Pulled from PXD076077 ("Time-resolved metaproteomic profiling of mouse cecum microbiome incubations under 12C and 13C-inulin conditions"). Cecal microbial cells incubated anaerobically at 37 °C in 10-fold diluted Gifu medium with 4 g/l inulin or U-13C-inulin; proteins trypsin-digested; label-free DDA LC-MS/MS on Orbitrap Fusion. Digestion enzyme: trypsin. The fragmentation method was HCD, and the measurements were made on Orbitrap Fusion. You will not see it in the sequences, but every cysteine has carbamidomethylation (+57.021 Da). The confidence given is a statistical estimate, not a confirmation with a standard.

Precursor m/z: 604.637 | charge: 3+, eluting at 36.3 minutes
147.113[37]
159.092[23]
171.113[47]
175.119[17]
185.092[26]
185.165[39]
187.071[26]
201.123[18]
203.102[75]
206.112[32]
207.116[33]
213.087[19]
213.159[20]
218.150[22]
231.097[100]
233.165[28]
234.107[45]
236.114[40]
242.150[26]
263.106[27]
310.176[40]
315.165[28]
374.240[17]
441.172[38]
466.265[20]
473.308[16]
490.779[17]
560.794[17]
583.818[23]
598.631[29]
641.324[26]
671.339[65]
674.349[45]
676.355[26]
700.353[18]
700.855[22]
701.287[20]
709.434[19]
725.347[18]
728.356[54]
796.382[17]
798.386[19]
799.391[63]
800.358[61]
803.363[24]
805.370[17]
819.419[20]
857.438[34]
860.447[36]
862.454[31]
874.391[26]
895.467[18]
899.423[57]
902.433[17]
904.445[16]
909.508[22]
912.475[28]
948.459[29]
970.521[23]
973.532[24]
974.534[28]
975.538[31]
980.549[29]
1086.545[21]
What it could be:
  QEGETTWAAEHVVGVAK	0.99
Chemical formula: C79H122N22O27; Intensity explained: 15%; Backbone bonds with an ion: 8 of 16; Measured neutral mass: 1810.889 Da
Peak annotations:
147.11,y1
159.09,imm W
201.12,y2-17
218.15,y2
374.24,y4
473.31,y5
490.78,y10^2+
583.82,y11^2+
598.63,prec-18^3+
676.36,y13-17^2+
709.43,y7
909.51,y9
980.55,y10